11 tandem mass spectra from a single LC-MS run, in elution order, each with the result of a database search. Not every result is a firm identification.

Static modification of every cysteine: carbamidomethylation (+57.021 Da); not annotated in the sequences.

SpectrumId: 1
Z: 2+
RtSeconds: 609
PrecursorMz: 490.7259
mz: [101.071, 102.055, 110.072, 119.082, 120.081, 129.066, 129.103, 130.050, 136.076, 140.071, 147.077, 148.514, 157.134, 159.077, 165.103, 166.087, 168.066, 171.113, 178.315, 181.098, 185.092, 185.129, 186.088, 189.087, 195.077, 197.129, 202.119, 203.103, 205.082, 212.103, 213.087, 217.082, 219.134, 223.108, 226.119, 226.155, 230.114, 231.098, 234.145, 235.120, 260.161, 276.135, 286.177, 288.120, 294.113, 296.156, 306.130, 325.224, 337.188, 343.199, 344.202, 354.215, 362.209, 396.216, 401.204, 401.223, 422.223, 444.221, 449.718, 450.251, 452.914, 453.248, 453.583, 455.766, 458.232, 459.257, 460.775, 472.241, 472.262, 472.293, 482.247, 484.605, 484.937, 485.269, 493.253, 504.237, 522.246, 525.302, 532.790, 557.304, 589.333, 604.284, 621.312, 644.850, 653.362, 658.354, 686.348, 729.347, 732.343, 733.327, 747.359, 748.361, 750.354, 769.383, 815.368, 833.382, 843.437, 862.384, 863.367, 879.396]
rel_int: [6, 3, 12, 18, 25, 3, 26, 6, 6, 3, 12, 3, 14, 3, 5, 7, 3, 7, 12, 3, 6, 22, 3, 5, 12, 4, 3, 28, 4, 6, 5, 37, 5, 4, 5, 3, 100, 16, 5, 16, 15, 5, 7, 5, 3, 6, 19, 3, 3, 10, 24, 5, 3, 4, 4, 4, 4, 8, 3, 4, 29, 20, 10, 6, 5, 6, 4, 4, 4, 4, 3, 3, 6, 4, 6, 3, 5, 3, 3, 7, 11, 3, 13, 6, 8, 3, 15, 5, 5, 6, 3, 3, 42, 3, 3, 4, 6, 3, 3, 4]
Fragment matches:
Q immonium: 101.071
E immonium: 102.055
F immonium: 120.081
y1: 166.087
a2: 203.103
b2-H2O: 213.087
y2: 223.108
b2: 231.098
y4: 493.253
y5-NH3: 604.284
y5: 621.312
y6-H2O: 732.343
y6-NH3: 733.327
y6: 750.354
b7: 815.368
y7: 879.396
Peptide: TEEQRNGF
Confidence: 0.98
Error: +1.3 ppm; Matched intensity: 20%; Bond coverage: 6 of 7; Protein match: Immunoglobulin G-binding protein A (spa, P38507); Residues: 292-299; Species: Staphylococcus aureus

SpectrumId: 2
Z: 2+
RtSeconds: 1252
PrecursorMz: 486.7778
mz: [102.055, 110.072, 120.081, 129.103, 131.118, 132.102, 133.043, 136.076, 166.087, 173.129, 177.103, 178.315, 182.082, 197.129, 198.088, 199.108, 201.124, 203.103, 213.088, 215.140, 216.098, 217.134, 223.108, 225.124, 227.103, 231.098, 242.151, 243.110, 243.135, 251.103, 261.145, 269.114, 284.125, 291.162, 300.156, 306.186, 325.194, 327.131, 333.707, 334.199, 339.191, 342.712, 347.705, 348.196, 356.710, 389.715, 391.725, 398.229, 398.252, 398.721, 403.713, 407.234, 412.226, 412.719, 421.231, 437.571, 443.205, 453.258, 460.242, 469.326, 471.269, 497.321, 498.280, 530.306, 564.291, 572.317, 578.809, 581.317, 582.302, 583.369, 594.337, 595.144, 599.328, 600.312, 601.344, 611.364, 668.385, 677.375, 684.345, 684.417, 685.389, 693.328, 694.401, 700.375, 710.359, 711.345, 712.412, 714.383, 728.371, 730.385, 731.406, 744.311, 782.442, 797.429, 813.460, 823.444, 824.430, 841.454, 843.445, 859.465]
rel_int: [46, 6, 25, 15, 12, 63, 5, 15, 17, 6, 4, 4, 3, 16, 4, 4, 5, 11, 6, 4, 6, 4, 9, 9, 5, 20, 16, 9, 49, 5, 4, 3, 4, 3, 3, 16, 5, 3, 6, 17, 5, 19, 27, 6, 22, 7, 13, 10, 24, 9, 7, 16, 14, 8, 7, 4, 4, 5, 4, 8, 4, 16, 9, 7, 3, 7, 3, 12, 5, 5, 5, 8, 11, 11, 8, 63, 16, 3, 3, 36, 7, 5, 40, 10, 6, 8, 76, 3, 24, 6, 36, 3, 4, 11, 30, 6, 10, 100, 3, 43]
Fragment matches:
E immonium: 102.055
y1: 132.102
internal NT-H2O: 198.088
internal TE-CO: 203.103
internal TE-H2O: 213.088
internal NT: 216.098
b2-NH3: 225.124
internal TE: 231.098
b2: 242.151
y2-H2O: 243.135
y2: 261.145
b5++: 306.186
b6-H2O++: 347.705
b6-NH3++: 348.196
b6++: 356.710
b3: 398.252
b7-H2O++: 412.226
b7-NH3++: 412.719
b7++: 421.231
a4: 469.326
internal RVNT: 471.269
b4: 497.321
internal QRVN: 498.280
a5: 583.369
b5-NH3: 594.337
b5: 611.364
a6: 684.417
b6-H2O: 694.401
b6: 712.412
y6-NH3: 714.383
y6: 731.406
a7: 813.460
b7-H2O: 823.444
b7-NH3: 824.430
b7: 841.454
y7: 859.465
Peptide: IQRVNTEL
Confidence: 0.95
Error: +1.1 ppm; Matched intensity: 63%; Bond coverage: 7 of 7; Protein match: Tripeptidyl-peptidase 1 (TPP1, O14773); Residues: 337-344; Species: Homo sapiens

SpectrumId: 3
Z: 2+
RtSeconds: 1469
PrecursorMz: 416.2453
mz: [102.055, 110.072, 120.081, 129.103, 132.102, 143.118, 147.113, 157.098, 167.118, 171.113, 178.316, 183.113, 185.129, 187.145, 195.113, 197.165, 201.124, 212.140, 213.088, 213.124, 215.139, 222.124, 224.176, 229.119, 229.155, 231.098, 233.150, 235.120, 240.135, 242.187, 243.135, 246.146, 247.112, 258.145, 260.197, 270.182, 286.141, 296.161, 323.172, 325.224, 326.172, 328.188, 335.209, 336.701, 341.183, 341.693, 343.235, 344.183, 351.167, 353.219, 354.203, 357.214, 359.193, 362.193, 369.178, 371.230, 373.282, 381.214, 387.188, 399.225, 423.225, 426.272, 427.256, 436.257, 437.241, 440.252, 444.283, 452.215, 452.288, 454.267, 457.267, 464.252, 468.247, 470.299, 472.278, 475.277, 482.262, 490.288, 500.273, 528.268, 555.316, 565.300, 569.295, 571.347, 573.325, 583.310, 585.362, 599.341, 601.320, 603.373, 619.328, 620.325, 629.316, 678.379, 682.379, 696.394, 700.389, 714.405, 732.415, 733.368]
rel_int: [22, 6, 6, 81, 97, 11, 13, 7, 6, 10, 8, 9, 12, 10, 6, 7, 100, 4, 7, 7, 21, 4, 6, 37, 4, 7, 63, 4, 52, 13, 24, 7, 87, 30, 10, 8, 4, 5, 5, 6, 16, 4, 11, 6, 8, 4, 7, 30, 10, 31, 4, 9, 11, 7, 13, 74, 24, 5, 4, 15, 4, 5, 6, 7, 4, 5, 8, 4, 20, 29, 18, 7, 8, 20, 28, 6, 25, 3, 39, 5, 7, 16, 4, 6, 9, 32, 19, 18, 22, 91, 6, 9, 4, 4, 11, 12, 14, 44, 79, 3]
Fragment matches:
E immonium: 102.055
y1: 132.102
a2: 201.124
y2-H2O: 215.139
b2: 229.119
y2: 233.150
b6-H2O++: 341.693
y3-H2O: 344.183
internal EKL-H2O: 353.219
b3: 357.214
y3: 362.193
internal EKL: 371.230
b4-H2O: 452.288
y4-H2O: 457.267
b4: 470.299
internal KLET: 472.278
y4: 475.277
internal EKLE: 500.273
a5: 571.347
y5-H2O: 585.362
b5: 599.341
y5: 603.373
b6-H2O: 682.379
b6: 700.389
y6-H2O: 714.405
y6: 732.415
Peptide: VEKLETL
Confidence: 0.95
Error: +1.3 ppm; Matched intensity: 51%; Bond coverage: 6 of 6; Protein match: Olfactomedin-4 (OLFM4, Q6UX06); Residues: 198-204; Species: Homo sapiens

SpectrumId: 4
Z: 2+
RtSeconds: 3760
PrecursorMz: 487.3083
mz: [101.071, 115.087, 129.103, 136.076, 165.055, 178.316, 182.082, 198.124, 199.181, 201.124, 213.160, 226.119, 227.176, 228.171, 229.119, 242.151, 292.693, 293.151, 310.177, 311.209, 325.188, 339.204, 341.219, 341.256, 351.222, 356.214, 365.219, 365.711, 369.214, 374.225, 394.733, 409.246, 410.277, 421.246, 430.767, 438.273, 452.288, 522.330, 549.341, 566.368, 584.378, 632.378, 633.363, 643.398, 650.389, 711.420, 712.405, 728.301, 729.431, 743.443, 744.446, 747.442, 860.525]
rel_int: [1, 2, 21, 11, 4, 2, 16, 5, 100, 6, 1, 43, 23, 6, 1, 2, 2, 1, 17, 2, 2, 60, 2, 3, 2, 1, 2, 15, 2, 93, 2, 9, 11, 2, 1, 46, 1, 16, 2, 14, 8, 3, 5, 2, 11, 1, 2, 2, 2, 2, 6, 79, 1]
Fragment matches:
Q immonium: 101.071
Y immonium: 136.076
y1: 182.082
internal PQ-CO: 198.124
a2: 199.181
internal IV: 213.160
internal PQ: 226.119
b2: 227.176
internal VK: 228.171
internal QI: 242.151
y2-NH3: 293.151
y2: 310.177
internal IPQ: 339.204
internal QIV: 341.219
internal IVK: 341.256
y6-NH3++: 365.711
y6++: 374.225
y3: 409.246
y7++: 430.767
internal PQIV: 438.273
b4: 452.288
y4: 522.330
internal PQIVK: 566.368
y5-NH3: 633.363
y5: 650.389
y6: 747.442
y7: 860.525
Peptide: IIPQIVKY
Confidence: 0.99
Error: +1.3 ppm; Matched intensity: 86%; Bond coverage: 7 of 7; Protein match: L-lactate dehydrogenase B chain (LDHB, P07195); Residues: 121-128; Species: Homo sapiens

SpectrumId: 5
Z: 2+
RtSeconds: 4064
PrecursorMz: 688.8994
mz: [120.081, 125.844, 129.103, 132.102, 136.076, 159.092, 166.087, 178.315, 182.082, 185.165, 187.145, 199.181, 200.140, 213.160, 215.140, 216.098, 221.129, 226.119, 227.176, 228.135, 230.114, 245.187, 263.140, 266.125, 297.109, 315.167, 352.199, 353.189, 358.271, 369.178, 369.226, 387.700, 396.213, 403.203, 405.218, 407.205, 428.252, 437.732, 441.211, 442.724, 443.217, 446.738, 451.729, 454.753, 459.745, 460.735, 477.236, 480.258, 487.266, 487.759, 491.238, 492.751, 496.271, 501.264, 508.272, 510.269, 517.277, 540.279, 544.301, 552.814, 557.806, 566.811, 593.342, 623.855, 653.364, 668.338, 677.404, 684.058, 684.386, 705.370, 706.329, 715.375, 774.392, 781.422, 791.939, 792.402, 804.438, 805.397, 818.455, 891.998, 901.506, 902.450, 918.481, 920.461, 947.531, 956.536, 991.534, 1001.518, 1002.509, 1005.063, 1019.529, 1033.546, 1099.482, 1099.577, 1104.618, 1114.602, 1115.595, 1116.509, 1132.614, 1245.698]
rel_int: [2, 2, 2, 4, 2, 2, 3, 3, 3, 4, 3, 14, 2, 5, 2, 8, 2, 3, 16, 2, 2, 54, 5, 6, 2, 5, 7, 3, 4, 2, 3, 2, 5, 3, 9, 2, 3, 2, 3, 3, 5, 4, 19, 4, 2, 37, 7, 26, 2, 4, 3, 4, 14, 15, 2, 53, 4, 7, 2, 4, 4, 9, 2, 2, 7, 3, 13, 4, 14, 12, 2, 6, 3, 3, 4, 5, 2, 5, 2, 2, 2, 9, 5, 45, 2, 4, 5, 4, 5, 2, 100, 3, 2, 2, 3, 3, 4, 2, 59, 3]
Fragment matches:
y1: 132.102
internal VI-CO: 185.165
a2: 187.145
internal QV-CO: 200.140
internal VI: 213.160
b2: 215.140
internal QS: 216.098
internal QP: 226.119
y2-H2O: 227.176
internal QV: 228.135
y2: 245.187
internal HQ: 266.125
internal SQV: 315.167
b3: 352.199
b6++: 353.189
y3: 358.271
b7-H2O++: 387.700
internal SQVI: 428.252
internal QPQS: 441.211
b8-H2O++: 451.729
b8++: 460.735
b4: 480.258
internal HQPQ: 491.238
b9-H2O++: 501.264
b9++: 510.269
internal PQSQV: 540.279
b10-H2O++: 557.806
b10++: 566.811
internal PQSQVI: 653.364
b6: 705.370
b7-H2O: 774.392
b7: 792.402
b8-H2O: 902.450
b8: 920.461
a9: 991.534
b9-H2O: 1001.518
b9-NH3: 1002.509
b9: 1019.529
a10: 1104.618
b10-H2O: 1114.602
b10-NH3: 1115.595
b10: 1132.614
b11: 1245.698
Peptide: TIHQPQSQVILL
Confidence: 0.99
Error: +1.4 ppm; Matched intensity: 73%; Bond coverage: 9 of 11; Protein match: Cubilin (CUBN, O60494); Residues: 845-856; Species: Homo sapiens

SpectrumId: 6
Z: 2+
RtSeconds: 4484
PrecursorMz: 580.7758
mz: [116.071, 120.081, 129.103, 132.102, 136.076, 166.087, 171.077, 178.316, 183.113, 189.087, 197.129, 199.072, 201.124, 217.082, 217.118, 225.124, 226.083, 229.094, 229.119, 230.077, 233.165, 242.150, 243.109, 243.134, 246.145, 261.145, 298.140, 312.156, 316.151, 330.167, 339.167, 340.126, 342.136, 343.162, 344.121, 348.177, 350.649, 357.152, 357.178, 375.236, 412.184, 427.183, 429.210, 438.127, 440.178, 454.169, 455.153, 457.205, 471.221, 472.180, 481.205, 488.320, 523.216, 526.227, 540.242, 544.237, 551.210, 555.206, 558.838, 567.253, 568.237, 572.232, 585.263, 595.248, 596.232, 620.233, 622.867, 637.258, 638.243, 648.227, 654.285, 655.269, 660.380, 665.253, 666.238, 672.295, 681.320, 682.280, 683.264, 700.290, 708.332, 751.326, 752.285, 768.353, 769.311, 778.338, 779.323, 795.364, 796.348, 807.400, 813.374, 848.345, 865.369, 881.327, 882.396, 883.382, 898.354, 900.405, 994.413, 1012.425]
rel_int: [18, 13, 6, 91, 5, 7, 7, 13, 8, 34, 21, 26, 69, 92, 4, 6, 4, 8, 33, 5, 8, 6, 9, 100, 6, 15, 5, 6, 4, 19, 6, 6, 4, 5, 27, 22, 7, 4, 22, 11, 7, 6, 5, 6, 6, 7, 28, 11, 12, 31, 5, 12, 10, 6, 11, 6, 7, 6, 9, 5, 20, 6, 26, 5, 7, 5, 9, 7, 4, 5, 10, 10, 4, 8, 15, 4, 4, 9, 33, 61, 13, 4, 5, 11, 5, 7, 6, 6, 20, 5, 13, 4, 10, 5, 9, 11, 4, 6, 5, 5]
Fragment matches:
y1: 132.102
internal SE-CO: 189.087
internal SE-H2O: 199.072
a2: 201.124
internal SE: 217.082
internal NN: 229.094
b2: 229.119
internal ND: 230.077
internal LQ: 242.150
internal QN: 243.109
y2-H2O: 243.134
y2: 261.145
internal DIS-H2O: 298.140
internal DIS: 316.151
y3-H2O: 330.167
b3-H2O: 339.167
internal NDI: 343.162
internal NND: 344.121
y3: 348.177
internal QNN: 357.152
b3: 357.178
internal NNDI: 457.205
b4: 471.221
internal QNND: 472.180
b5-H2O: 567.253
b5-NH3: 568.237
b5: 585.263
a6: 672.295
b6-H2O: 682.280
b6-NH3: 683.264
b6: 700.290
b7-H2O: 795.364
b7-NH3: 796.348
b7: 813.374
b8-H2O: 882.396
b8-NH3: 883.382
b8: 900.405
b9-NH3: 1012.425
Peptide: DLQNNDISEL
Confidence: 0.99
Error: +1.2 ppm; Matched intensity: 65%; Bond coverage: 8 of 9; Protein match: Biglycan (BGN, P21810); Residues: 96-105; Species: Homo sapiens

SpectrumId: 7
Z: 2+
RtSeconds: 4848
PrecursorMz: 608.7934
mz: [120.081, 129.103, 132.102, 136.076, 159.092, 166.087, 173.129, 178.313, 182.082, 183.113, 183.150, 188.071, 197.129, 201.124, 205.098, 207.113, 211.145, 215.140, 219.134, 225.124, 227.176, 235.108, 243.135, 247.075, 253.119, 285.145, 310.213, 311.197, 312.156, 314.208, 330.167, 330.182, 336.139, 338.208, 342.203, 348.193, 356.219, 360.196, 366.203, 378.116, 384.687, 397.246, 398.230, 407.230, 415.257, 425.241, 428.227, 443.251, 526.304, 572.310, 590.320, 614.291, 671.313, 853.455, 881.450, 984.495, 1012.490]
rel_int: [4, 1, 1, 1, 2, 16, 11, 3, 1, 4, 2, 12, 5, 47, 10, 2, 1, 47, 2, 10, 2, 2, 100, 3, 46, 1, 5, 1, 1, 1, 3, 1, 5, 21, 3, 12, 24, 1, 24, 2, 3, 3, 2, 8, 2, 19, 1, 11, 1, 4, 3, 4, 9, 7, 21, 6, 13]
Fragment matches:
W immonium: 159.092
y1: 205.098
y2: 336.139
b8++: 384.687
b4: 428.227
b6: 614.291
b7: 671.313
a9: 853.455
b9: 881.450
a10: 984.495
b10: 1012.490
Peptide: RVGDADGPLMW
Confidence: 0.90
Error: +1.3 ppm; Matched intensity: 14%; Bond coverage: 6 of 10; Protein match: Cubilin (CUBN, O60494); Residues: 2636-2646; Species: Homo sapiens

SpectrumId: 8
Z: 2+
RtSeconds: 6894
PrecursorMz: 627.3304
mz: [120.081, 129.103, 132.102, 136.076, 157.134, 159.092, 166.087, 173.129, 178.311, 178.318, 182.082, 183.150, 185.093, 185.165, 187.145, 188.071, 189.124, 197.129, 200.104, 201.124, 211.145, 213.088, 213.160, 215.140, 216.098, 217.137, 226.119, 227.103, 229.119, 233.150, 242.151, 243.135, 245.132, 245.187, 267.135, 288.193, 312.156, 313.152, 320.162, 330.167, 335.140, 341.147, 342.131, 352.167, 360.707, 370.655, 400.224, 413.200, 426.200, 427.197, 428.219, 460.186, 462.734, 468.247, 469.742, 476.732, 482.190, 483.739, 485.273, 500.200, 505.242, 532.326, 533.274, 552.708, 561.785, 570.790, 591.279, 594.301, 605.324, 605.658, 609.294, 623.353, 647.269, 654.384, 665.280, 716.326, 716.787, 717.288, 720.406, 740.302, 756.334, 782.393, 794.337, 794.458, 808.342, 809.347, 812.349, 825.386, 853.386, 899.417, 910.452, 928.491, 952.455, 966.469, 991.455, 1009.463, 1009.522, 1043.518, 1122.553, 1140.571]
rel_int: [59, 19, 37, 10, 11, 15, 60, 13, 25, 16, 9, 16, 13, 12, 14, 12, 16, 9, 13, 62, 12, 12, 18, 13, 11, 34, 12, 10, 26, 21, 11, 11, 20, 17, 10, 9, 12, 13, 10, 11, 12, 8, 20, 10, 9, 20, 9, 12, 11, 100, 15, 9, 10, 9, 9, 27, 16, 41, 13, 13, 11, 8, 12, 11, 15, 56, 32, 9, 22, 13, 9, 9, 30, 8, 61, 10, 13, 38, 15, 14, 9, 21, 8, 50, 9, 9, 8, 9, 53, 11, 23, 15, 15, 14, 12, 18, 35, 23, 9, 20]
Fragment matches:
F immonium: 120.081
y1: 132.102
a2: 183.150
y2: 189.124
b2: 211.145
y3: 288.193
internal PDGA: 341.147
b8++: 427.197
b9++: 483.739
b10++: 533.274
b11++: 561.785
y11++: 570.790
b7: 716.326
a8: 825.386
b8: 853.386
y9: 928.491
b9: 966.469
y10: 1043.518
b11: 1122.553
y11: 1140.571
Peptide: IPDGAFDHLVGL
Confidence: 0.98
Error: +0.8 ppm; Matched intensity: 28%; Bond coverage: 8 of 11; Protein match: Leucine-rich repeat-containing protein 15 (LRRC15, Q8TF66); Residues: 164-175; Species: Homo sapiens

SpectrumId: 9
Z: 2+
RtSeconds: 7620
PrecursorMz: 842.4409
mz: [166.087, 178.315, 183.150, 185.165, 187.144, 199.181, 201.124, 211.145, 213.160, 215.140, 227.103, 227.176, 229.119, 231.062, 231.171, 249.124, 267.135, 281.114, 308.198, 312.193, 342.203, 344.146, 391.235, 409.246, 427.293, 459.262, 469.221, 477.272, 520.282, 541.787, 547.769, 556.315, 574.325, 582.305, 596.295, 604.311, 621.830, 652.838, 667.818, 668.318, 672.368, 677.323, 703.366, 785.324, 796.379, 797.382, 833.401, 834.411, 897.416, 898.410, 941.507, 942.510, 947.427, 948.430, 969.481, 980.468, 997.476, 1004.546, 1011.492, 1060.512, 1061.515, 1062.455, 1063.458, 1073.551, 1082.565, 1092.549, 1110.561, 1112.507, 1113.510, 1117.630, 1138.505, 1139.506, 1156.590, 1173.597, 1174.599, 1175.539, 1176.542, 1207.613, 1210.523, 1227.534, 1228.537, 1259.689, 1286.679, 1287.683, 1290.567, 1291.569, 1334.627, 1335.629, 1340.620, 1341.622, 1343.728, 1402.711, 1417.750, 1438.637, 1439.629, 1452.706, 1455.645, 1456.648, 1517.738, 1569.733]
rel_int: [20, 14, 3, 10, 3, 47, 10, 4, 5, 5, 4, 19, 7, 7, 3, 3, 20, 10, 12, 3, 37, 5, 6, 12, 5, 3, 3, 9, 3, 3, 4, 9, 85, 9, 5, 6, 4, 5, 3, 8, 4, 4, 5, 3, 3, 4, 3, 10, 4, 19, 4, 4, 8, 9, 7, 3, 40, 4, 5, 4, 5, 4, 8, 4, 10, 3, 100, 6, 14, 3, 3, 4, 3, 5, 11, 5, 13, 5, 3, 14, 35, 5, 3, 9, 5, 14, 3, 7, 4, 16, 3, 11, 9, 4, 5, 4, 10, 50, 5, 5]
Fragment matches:
y1: 166.087
a2: 185.165
b2: 213.160
y2-H2O: 249.124
y2: 267.135
internal IPP: 308.198
internal PLT: 312.193
internal PPLT: 409.246
y4-H2O: 459.262
internal PAHY: 469.221
y4: 477.272
y5-H2O: 556.315
y5: 574.325
internal PAHYI: 582.305
b12++: 604.311
b13++: 652.838
b9: 834.411
a10: 969.481
b10: 997.476
a11: 1082.565
b11-H2O: 1092.549
b11: 1110.561
b12: 1207.613
b14: 1417.750
Peptide: VLGGSDPAHYIPPLTF
Confidence: 0.98
Error: +0.3 ppm; Matched intensity: 39%; Bond coverage: 8 of 15; Protein match: Napsin-A (NAPSA, O96009); Residues: 234-249; Species: Homo sapiens

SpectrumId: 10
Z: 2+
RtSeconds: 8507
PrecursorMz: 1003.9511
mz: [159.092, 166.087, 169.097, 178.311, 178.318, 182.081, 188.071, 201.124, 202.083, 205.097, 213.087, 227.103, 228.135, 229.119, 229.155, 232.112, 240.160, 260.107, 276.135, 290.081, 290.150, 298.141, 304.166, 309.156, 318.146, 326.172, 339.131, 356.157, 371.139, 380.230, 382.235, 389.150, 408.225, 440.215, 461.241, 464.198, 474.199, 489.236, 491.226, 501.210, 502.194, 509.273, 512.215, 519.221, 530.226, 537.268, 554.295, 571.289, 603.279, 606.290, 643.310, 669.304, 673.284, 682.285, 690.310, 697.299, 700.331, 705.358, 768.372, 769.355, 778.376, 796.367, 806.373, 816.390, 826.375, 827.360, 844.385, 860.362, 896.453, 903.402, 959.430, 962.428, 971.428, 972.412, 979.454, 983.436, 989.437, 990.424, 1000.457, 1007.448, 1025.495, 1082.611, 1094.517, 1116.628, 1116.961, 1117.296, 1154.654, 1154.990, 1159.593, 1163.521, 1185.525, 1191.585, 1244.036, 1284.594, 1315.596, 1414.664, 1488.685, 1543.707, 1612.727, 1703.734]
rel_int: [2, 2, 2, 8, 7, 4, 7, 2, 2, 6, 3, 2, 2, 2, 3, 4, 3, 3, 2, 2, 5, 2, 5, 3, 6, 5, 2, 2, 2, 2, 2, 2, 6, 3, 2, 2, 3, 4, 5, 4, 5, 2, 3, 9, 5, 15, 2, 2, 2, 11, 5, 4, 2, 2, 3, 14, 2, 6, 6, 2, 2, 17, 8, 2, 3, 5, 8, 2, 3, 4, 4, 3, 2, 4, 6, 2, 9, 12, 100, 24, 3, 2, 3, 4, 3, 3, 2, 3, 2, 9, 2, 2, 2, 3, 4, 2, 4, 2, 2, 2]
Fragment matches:
W immonium: 159.092
internal DI-CO: 201.124
b2: 202.083
y1: 205.097
internal PD: 213.087
internal DI: 229.119
internal CV-CO: 232.112
internal CV: 260.107
internal EC: 290.081
y2: 304.166
internal PPN: 309.156
internal PGY: 318.146
internal PDI: 326.172
b4-NH3: 339.131
b4: 356.157
internal VEC-H2O: 371.139
internal VEC: 389.150
internal PPNV: 408.225
internal PNVE: 440.215
y3: 464.198
internal YPDI: 489.236
a5: 491.226
b5-H2O: 501.210
b5-NH3: 502.194
b5: 519.221
internal PGYPD: 530.226
internal PPNVE: 537.268
internal PGYPDI: 643.310
internal PPNVEC: 697.299
a8: 816.390
b8-H2O: 826.375
b8-NH3: 827.360
b8: 844.385
y7: 903.402
a9: 979.454
y8-NH3: 983.436
b9-H2O: 989.437
b9-NH3: 990.424
y8: 1000.457
b9: 1007.448
y9: 1163.521
b12: 1315.596
b13: 1414.664
y12: 1488.685
b14: 1543.707
b15: 1703.734
Peptide: NSPGYPDIYPPNVECVW
Confidence: 0.99
Error: -0.2 ppm; Matched intensity: 64%; Bond coverage: 11 of 16; Protein match: Cubilin (CUBN, O60494); Residues: 1750-1766; Species: Homo sapiens

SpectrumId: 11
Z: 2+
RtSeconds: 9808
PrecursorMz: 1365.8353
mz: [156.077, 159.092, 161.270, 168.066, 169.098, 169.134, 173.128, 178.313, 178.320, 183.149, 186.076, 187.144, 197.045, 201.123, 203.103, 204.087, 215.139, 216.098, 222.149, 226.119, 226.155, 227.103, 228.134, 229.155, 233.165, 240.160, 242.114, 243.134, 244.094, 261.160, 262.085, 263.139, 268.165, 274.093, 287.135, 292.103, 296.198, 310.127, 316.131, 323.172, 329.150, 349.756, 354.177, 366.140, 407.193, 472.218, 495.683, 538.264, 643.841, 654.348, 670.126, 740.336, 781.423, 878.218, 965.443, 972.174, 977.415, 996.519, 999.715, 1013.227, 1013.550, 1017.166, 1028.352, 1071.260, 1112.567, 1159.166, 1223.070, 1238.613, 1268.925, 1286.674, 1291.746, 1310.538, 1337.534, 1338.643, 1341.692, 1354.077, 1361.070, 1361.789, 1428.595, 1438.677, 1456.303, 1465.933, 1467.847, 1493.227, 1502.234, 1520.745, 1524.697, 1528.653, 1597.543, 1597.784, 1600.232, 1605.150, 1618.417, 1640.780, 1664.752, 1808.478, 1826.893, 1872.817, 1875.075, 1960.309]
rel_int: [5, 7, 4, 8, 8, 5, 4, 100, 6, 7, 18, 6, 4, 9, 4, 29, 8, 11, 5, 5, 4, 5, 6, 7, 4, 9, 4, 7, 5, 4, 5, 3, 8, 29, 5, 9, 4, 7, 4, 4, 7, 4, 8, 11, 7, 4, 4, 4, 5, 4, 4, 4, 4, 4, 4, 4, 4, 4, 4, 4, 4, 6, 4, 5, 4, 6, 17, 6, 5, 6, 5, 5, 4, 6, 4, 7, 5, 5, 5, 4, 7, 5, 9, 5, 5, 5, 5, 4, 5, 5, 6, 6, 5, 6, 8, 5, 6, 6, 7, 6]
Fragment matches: none made
Peptide: not identified

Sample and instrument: Taxonomy: Homo sapiens. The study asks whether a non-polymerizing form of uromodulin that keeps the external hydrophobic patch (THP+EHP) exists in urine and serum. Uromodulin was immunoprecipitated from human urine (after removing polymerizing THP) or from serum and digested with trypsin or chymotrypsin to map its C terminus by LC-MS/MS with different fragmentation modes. Conditions of this sample: method: Orbitrap Fusion Lumos, chymotrypsin digest, EThcD. Digestion of the proteins employed chymotrypsin. Fragmentation type: HCD.